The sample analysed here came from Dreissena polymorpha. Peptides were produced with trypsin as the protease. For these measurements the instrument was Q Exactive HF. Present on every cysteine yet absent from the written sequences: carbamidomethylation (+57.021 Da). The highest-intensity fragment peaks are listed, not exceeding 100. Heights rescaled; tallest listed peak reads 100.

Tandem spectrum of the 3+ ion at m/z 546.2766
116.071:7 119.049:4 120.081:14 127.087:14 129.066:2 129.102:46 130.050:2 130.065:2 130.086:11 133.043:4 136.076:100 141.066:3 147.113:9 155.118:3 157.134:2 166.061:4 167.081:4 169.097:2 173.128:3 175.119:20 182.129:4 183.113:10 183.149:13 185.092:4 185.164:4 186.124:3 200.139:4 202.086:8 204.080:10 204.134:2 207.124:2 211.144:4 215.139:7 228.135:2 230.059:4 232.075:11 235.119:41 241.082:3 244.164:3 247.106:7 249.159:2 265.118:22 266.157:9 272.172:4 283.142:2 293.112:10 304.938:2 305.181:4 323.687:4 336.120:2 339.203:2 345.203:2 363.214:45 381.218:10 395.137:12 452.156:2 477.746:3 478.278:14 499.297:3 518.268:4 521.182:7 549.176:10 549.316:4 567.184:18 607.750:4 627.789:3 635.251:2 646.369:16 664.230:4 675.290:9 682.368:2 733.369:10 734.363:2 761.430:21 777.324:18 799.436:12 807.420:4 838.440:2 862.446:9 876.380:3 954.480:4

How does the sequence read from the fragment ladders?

For the precursor at m/z 546.2766 in charge state 3+, the neutral mass is 1635.808 Da.

y ladder as read from the C-terminus, with water plus a proton (19.018) as the base:
y1 116.071: +97.053 = P
y2 244.164: +128.093 = K
y3 381.218: +137.054 = H
y4 478.278: +97.060 = P
y(n) 761.430: +283.152 = a gap that could be P + W
Mass difference, last y ion to MH+: 875.39 = a stretch that the mass alone does not identify

b ions in order from the N-terminus, measured from a proton (1.007):
b2 232.075: +231.068 = a gap that could be A + C(+57.02)
b3 395.137: +163.062 = Y
b4 452.156: +57.019 = G
b5 567.184: +115.028 = D
b6 664.230: +97.046 = P
b7 777.324: +113.094 = L/I
b8 876.380: +99.056 = V

Combined: [gap 231.068]YGDPLV[gap 283.152]PHKP. These steps give only the mass of each gap. L stands for leucine or isoleucine, which have the same mass.

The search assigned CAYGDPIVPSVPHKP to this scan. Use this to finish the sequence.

231.068 = C(+57.02)A (calculated 231.068)
283.152 = PSV (calculated 283.153)
Calculated mass 1635.808 Da; observed 1635.808 Da.

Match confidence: 0.99
Fragment matches: [(116.071, "y1"), (133.043, "a1"), (136.076, "immonium Y"), (204.080, "a2"), (232.075, "b2"), (244.164, "y2"), (323.687, "y6-H2O²⁺"), (336.120, "int. YGD"), (363.214, "y3-H2O"), (381.218, "y3"), (395.137, "b3"), (452.156, "b4"), (478.278, "y4"), (518.268, "int. PSVPH"), (549.176, "b5-H2O"), (567.184, "b5"), (646.369, "y6-H2O"), (664.230, "b6"), (761.430, "y7"), (777.324, "b7"), (876.380, "b8")]